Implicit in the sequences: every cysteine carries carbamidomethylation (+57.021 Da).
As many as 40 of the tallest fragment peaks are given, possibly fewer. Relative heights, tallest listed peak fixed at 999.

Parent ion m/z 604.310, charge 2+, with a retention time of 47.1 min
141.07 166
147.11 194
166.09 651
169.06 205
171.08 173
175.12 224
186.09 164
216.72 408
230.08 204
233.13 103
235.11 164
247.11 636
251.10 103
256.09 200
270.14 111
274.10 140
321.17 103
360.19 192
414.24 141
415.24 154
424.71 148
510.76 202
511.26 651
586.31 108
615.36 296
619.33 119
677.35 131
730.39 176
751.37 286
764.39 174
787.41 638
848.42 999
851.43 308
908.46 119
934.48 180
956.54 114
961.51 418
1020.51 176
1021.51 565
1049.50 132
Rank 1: VM[+15.9949]LPANSFQGK
Chance of being right: 0.90
Also possible: nothing close
PTMs: oxidation on M2
Chemical formula: C53H86N14O16S
Monoisotopic mass: 1206.6067 Da
Explained intensity: 28%
Bonds covered: 4 of 10
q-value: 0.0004
Source protein: 2,4-dienoyl-CoA reductase [(3E)-enoyl-CoA-producing], mitochondrial (DECR1, A0A3Q1LNW7)
Position in protein: 44-54
Residues the ladder does not order: V1-M2, A5-G10
Identified fragments: 147.11: y1+, 247.11: b2+, 360.19: b3+, 424.71: y8++, 751.37: y7+, 848.42: y8+, 961.51: y9+

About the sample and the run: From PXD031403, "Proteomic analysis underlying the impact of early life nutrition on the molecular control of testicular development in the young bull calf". Sample: Bos taurus. Holstein bull calves were fed a high or moderate plane of nutrition for the first 12 weeks of life. Testes parenchyma proteomes were compared to see how early life nutrition affects testicular development. Experimental condition: material: testes parenchyma. Proteins were cut into peptides with trypsin. Fragmentation was carried out by HCD, with Q Exactive as the instrument.